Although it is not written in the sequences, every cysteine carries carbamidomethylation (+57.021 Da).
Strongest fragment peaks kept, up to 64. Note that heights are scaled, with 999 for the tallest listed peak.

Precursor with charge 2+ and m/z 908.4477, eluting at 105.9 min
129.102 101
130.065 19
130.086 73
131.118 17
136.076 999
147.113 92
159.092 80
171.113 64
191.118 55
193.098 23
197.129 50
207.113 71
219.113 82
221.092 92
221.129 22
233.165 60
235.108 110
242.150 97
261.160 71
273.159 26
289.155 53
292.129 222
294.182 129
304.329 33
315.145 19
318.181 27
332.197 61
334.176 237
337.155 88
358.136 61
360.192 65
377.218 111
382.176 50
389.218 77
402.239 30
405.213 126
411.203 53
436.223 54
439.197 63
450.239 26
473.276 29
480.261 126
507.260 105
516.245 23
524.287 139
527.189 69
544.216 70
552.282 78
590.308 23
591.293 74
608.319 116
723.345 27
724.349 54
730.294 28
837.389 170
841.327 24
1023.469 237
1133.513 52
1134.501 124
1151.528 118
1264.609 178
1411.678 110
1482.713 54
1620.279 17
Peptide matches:
#1 LGYAFLQWNDQWFK (confident)
Modifications: none | Formula: C90H118N20O21 | Monoisotopic mass: 1814.8780 Da | Explained intensity: 84% | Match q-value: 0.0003 | Termini: one end was not made by the enzyme | Stretches of unproven order: L1-G2
Annotated peaks: 129.102: y1-H2O | 130.086: y1-NH3 | 136.076: Imm-Y | 147.113: y1 | 159.092: Imm-W | 171.113: b2 | 191.118: int(AF-CO) | 193.098: int(GY-CO) | 207.113: int(YA-CO) | 219.113: int(AF) | 221.092: int(GY) | 233.165: int(FL-CO) | 235.108: int(YA) | 242.150: int(LQ) | 261.160: int(FL) | 292.129: int(GYA) | 294.182: y2 | 315.145: int(QW) | 332.197: int(AFL) | 334.176: b3 | 358.136: int(NDQ) | 377.218: a4 | 382.176: int(YAF) | 389.218: int(FLQ) | 405.213: b4 | 439.197: int(GYAF) | 480.261: y3 | 524.287: a5 | 544.216: int(QWND) | 552.282: b5 | 590.308: y4-H2O | 591.293: y4-NH3 | 608.319: y4 | 723.345: y5 | 837.389: y6 | 1023.469: y7 | 1133.513: y8-H2O | 1134.501: y8-NH3 | 1151.528: y8 | 1264.609: y9 | 1411.678: y10 | 1482.713: y11

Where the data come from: Peptides were generated by digestion with trypsin. Instrument of acquisition: Q Exactive.